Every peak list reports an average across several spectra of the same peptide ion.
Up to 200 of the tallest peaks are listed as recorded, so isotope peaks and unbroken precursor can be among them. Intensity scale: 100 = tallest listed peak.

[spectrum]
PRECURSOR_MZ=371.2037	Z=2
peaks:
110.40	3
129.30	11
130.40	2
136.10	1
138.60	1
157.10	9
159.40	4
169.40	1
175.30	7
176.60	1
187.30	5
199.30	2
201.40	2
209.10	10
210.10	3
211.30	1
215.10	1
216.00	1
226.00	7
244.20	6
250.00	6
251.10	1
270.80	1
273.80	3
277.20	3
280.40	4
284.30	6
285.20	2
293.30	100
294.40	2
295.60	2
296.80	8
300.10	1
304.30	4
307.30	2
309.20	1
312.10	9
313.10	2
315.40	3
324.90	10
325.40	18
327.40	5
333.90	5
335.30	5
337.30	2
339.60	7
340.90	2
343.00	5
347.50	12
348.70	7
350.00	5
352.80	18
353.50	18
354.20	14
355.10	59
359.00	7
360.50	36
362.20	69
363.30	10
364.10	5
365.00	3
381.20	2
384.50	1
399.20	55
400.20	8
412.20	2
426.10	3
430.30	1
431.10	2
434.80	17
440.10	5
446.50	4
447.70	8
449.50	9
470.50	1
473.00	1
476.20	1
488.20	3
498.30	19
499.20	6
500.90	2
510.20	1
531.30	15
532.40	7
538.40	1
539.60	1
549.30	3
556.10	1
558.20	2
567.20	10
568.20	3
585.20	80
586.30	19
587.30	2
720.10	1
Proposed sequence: GVSVSHR (fairly high)
Modifications: none; Calculated monoisotopic mass: 740.3929 Da; Intensity explained: 47%; Source protein: 5-keto-4-deoxy-D-glucarate aldolase (garL, P23522); Location: 122-128; Protein's organism: Escherichia coli; Residues whose order the peaks leave open: G1-V2
Assignments: 293.30 y5^2, 585.20 y5, 362.20 precursor-H2O^2, 399.20 y3, 586.30 y5+i, 498.30 y4, 567.20 b6, 312.10 y2, 157.10 b2, 400.20 y3+i, 226.00 b3-H2O, 244.20 b3, 499.20 y4+i, 549.30 b6-H2O, 381.20 y3-H2O

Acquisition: Sample organism: Escherichia coli. Peptides were fragmented with CID. Fragment m/z values are accurate only to about 0.5.